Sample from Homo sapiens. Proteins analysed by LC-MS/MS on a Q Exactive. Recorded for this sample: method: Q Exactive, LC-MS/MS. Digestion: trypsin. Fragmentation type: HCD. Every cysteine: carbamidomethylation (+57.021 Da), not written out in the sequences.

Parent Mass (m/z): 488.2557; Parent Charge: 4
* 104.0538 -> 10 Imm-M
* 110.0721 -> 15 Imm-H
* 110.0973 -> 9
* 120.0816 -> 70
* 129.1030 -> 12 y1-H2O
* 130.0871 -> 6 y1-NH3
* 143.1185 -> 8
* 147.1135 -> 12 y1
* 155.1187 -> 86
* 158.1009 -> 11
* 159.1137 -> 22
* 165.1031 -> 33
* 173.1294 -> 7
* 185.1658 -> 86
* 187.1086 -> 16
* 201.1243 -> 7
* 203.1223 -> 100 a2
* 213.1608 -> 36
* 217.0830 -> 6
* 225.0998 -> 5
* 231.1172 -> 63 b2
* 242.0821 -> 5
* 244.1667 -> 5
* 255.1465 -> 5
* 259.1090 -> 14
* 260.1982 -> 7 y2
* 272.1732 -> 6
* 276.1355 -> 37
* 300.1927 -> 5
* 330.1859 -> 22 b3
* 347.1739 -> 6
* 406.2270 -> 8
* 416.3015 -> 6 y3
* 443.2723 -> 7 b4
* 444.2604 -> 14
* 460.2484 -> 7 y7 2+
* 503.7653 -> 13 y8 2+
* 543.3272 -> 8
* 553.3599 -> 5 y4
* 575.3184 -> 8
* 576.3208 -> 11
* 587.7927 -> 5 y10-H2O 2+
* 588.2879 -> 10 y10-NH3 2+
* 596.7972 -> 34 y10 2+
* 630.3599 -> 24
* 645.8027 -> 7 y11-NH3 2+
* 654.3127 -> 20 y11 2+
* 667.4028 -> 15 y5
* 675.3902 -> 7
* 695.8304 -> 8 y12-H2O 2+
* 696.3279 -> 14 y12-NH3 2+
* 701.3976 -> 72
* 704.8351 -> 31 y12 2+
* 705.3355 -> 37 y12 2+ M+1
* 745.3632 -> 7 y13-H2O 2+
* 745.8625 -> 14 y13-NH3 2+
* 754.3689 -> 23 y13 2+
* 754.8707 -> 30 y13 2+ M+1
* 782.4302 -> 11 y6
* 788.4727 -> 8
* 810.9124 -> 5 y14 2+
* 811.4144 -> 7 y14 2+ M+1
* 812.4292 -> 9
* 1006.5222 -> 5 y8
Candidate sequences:
1. VMVIVTDGESHDNHRLK [0.99]
Chemical formula: C82H136N26O27S
Theoretical neutral mass: 1948.9789 Da
Precursor error: +7.6 ppm
Bond coverage: 14 of 16
From protein: Integrin alpha-1 (ITGA1, P56199)
Residues: 275-291
Measured neutral mass: 1948.994 Da
Order taken from the database: V1-M2, G8-E9
Probable second peptide in the scan: FQASVATPR/2 at m/z 488.77, with y2 272.1732, b2 276.1355, b3 347.1739, y4 444.2604, y5 543.3272, y6 630.3599, y7 701.3976